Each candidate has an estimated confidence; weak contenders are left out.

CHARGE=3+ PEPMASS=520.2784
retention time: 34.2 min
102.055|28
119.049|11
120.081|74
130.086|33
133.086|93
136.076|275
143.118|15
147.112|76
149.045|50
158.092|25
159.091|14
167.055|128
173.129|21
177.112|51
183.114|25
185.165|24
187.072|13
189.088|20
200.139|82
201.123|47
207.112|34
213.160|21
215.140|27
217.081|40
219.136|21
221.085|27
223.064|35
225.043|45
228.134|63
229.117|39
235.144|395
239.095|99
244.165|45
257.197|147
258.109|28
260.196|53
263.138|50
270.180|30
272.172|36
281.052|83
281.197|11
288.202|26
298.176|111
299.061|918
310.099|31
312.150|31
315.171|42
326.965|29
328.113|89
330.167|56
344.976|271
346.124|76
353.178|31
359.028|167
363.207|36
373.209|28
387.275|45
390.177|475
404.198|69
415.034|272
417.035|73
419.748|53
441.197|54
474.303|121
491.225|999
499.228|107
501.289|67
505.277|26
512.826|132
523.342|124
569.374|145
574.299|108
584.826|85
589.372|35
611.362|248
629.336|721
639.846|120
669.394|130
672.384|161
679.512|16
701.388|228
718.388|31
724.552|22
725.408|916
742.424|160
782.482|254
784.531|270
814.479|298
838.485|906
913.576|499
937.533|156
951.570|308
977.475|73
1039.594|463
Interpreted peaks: y2 +LR = 288.202 | y3 +V = 387.275 | y4 +S = 474.303 | y5 +H = 611.362 | y6 +N = 725.408 | y6^2 = 363.207 | y7 +L = 838.485 | y7^2 = 419.748 | y8 +I = 951.570 | b2 +YV = 263.138 | y1-17 = 158.092 | y11-18^2 = 639.846 | a2 = 235.144 | int(ESE-18) = 328.113 | int(SEI) = 330.167 | int(ESE) = 346.124 | E immonium = 102.055 | Y immonium = 136.076
Top hit: YVESEILNHSVLR (high)
Elemental formula: C69H111N19O22
Error: -1.1 ppm
Explained intensity: 28%
Bonds covered: 8 of 12
From protein: Protein kinase domain-containing protein (CHLRE_11g481000v5, A0A2K3D8P8)
Position in protein: 53-65
Species: Chlamydomonas reinhardtii
Observed mass: 1557.813 Da

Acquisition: Organism: Chlamydomonas reinhardtii. Sample details: material: cells, membrane-enriched pellet; treatment: UV-B; time: 16 h; medium: High Salt Medium. For digestion, trypsin was used. Tandem mass spectra were obtained on Q Exactive HF.